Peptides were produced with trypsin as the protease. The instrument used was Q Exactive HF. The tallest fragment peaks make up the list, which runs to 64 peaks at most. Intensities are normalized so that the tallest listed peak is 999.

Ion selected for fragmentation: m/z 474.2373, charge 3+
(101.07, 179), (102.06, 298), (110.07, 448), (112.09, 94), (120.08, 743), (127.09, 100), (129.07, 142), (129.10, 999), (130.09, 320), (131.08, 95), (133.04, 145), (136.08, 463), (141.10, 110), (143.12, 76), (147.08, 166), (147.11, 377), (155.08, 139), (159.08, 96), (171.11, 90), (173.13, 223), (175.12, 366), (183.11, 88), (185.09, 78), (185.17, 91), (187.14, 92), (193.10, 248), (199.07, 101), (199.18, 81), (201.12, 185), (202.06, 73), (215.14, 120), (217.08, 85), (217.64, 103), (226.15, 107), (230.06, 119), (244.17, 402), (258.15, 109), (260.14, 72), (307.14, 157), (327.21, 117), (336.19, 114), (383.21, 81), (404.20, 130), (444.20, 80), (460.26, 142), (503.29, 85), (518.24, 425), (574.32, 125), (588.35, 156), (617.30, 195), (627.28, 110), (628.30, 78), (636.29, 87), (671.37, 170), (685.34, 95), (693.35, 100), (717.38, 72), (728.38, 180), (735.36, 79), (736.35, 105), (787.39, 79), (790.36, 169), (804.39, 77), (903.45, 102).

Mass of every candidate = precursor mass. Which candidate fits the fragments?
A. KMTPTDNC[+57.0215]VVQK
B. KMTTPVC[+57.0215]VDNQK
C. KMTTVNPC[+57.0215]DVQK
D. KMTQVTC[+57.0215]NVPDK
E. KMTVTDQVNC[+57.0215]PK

Candidate E, KMTVTDQVNC[+57.0215]PK. Matches among the b and y ions: 2 for A, 2 for B, 2 for C, 2 for D and 9 for E.

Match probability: 0.99
Fragment ions: 101.07 (Q immonium), 129.10 (y1-H2O), 130.09 (y1-NH3), 133.04 (C(cam) immonium), 147.11 (y1), 226.15 (y2-H2O), 244.17 (y2), 260.14 (b2), 404.20 (y3), 460.26 (b4), 518.24 (y4), 617.30 (y5), 804.39 (b7), 903.45 (b8)